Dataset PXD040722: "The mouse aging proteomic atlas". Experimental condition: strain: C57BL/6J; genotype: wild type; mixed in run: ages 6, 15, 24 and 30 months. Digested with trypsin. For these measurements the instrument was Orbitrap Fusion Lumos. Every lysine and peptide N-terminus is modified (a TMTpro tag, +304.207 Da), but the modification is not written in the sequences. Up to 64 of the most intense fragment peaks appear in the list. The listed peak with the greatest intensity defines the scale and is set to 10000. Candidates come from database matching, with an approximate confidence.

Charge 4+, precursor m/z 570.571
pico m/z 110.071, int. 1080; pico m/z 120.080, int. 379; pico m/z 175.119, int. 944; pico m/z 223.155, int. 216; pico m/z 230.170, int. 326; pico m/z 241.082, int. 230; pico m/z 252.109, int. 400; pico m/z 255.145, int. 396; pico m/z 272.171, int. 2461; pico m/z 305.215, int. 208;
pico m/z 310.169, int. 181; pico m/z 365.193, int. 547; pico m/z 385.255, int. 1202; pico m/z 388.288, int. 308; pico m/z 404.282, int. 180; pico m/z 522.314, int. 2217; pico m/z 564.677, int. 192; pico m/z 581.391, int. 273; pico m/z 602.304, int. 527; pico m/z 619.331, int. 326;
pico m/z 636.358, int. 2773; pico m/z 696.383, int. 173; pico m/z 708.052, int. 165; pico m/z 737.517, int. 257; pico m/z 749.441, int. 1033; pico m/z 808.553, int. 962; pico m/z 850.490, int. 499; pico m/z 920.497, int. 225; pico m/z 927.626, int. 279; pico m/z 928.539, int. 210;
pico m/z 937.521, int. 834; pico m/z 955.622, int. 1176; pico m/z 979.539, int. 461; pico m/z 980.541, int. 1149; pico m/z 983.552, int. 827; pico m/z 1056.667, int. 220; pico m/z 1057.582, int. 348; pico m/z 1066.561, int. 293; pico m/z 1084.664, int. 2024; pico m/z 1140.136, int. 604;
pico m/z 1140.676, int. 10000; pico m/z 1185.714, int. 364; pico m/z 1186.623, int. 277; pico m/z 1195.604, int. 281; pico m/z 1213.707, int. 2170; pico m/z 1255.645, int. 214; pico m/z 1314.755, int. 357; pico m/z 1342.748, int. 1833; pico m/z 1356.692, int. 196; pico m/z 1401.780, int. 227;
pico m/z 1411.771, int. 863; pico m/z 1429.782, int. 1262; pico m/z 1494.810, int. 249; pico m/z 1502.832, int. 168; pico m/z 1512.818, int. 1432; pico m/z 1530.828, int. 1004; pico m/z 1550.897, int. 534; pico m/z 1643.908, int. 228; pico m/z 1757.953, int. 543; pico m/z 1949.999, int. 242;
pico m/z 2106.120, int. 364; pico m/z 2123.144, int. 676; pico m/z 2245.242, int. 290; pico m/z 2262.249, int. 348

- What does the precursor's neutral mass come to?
  It comes to 2278.255 Da, via (m/z − 1.00728) × 4.

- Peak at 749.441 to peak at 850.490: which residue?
  Between the peaks lies a gap of 101.049, matching threonine (T), for which the residue mass is 101.048.

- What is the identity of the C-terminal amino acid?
  Arginine (R).

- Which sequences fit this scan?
  KAFEEESTLNHIPR (99%)

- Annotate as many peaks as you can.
  - Imm-H, 110.071
- Imm-F, 120.080
- y1+, 175.119
- internal NH, 252.109
- y2-NH3+, 255.145
- y2+, 272.171
- whole tag, 305.215
- y5-NH3++, 310.169
- internal LNH, 365.193
- y3+, 385.255
- y4+, 522.314
- y5-NH3+, 619.331
- y5+, 636.358
- b1+, 737.517
- y6+, 749.441
- b2+, 808.553
- y7+, 850.490
- y8-NH3+, 920.497
- a3+, 927.626
- y8+, 937.521
- b3+, 955.622
- a4+, 1056.667
- y9+, 1066.561
- b4+, 1084.664
- precursor++, 1140.136
- a5+, 1185.714
- y10+, 1195.604
- b5+, 1213.707
- a6+, 1314.755
- b6+, 1342.748
- a7+, 1401.780
- b7-H2O+, 1411.771
- b7+, 1429.782
- a8+, 1502.832
- b8-H2O+, 1512.818
- b8+, 1530.828
- b9+, 1643.908
- b10+, 1757.953